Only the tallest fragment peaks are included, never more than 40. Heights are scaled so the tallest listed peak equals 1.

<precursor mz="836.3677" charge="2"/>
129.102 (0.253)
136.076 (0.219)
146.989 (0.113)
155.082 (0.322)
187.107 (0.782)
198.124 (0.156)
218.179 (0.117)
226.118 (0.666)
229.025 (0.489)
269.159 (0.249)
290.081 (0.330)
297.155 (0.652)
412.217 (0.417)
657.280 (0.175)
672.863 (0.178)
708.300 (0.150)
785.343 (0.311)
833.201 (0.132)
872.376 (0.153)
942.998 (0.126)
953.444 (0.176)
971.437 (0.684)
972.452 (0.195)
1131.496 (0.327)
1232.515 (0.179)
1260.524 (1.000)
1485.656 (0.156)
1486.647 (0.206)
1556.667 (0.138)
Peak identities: immonium Y (136.08), internal PG (155.08), y2 (187.11), b2-18 (198.12), internal PGA (226.12), internal C[+57.0215]E (290.08), y4-18 (297.16), y5 (412.22), b5 (657.28), b6 (785.34), b7 (872.38), b8-18 (953.44), b8 (971.44), b9 (1131.50), a10 (1232.52), b10 (1260.52), b13 (1485.66), b13 iso1 (1486.65), b14 (1556.67)
Sequences that fit: {"KSYDYQSVC[+57.0215]EPGAAP": "99%"}
Chemical formula: C72H106N18O26S | Precursor mass error: -2.3 ppm | Intensity explained: 78% | Bonds covered: 8 of 14 | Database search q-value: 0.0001 | Precursor neutral mass: 1670.721 Da

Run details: The specimen is from Homo sapiens. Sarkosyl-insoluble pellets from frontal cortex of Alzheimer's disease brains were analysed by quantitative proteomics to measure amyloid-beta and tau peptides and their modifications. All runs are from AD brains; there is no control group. The sample: material: frontal cortex; clinical group: Alzheimer's disease. Digested with Lys-N. Note that the data were acquired on Orbitrap Eclipse with HCD fragmentation.